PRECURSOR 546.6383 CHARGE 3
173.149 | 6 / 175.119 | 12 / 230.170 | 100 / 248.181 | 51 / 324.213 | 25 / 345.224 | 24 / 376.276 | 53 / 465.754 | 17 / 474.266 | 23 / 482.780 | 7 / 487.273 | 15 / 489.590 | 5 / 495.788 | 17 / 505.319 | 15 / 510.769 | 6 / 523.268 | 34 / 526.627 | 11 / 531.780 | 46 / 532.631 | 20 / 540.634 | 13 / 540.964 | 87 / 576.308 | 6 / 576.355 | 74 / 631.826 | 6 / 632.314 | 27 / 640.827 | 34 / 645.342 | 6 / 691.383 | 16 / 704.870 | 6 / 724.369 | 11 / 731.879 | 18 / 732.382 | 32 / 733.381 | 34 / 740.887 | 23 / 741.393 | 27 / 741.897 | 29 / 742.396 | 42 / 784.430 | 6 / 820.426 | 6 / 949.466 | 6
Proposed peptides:
  (tmt)-FRREEDAEK(tmt) (confidence 0.99)
Modified residues: a TMT 6/10/11-plex tag on the N-terminus and a TMT 6/10/11-plex tag on K9 | Chemical formula: C65[13C]8H118N18[15N]2O22 | Monoisotopic mass: 1636.8939 Da | Error: -0.5 ppm | Share of listed intensity explained: 52% | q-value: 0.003 | Protein match: Splicing factor U2AF 35 kDa subunit (U2AF1, Q01081) | Position in protein: 117-125 | Order not fixed by the main ion series: F1-R3
Peak identities: cleaved tag 230.170, prec-NH3+++ 540.964, y3+ 576.355, y1+ 376.276, b6++ 531.780, b6-NH3++ 523.268, b3++ 345.224, b5++ 474.266, b5-NH3++ 465.754, y4+ 691.383, y2+ 505.319, prec-H2O+++ 540.634, y5+ 820.426, y6+ 949.466, b8++ 631.826

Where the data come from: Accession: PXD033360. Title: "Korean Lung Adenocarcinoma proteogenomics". Biological source: Homo sapiens. Recorded for this sample: material: lung tissue; clinical group: never-smoker lung adenocarcinoma without EGFR or ALK alteration; extract: tryptic peptides, high-pH reversed-phase fraction, global proteome; fraction: 11. Proteolysis was carried out with trypsin. These are HCD spectra acquired on Q Exactive.